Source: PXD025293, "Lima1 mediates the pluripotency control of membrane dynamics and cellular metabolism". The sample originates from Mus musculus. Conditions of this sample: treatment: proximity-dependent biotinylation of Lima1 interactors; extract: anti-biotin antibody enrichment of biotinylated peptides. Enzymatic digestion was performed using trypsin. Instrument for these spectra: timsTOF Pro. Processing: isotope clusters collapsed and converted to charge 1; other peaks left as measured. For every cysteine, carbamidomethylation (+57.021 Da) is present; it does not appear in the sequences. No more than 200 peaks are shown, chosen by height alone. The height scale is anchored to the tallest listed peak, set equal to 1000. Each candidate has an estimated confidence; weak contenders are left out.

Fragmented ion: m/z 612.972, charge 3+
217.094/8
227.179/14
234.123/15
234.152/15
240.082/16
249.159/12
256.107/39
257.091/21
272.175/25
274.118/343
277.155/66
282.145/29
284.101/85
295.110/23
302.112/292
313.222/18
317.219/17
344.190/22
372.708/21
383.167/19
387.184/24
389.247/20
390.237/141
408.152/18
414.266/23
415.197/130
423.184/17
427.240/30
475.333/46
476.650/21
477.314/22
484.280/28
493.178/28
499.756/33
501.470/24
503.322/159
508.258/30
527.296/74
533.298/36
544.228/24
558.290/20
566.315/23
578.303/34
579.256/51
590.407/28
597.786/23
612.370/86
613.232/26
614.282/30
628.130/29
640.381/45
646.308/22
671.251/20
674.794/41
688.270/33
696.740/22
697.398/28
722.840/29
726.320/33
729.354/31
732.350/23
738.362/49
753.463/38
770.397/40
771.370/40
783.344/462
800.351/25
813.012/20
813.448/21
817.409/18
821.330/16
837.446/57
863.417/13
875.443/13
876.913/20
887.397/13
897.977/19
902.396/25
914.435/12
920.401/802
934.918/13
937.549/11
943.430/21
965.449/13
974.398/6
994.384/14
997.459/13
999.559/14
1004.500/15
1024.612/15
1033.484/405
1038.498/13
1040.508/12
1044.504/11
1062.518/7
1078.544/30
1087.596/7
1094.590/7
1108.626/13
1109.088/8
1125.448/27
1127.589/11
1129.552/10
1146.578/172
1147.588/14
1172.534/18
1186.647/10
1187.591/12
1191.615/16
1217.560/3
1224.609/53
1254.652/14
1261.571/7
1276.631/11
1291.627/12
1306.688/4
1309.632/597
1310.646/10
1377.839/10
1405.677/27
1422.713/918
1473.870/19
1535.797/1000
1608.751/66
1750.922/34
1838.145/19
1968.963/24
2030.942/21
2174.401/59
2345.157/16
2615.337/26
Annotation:
- y13, 1535.80
- y12, 1422.71
- y8, 920.40
- y11, 1309.63
- y7, 783.34
- y9, 1033.48
- a2, 274.12
- b2, 302.11
- y10, 1146.58
- internal LLYI, 503.32
- internal LLY, 390.24
- b3, 415.20
- b2-H2O, 284.10
- internal YIIH, 527.30
- internal LY, 277.16
- y5, 579.26
- b12^2+, 738.36
- y6, 726.32
- b12-H2O^2+, 729.35
- y12-NH3, 1405.68
- y8-H2O, 902.40
- y3-H2O, 344.19
- y11-H2O^2+, 646.31
- y7-H2O^2+, 383.17
- y10 iso1, 1147.59
- y11-H2O, 1291.63
- internal LY-CO, 249.16
- y10-NH3, 1129.55
- y11 iso1, 1310.65
Best match: DWLLYIIHGFCGQSK (99%)
Chemical formula: C86H125N21O22S | Intensity explained: 72% | Cleavages seen: 10 of 14 | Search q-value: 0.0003 | Species: Mus musculus | Order taken from the database: D1-W2, C11-G12, Q13-K15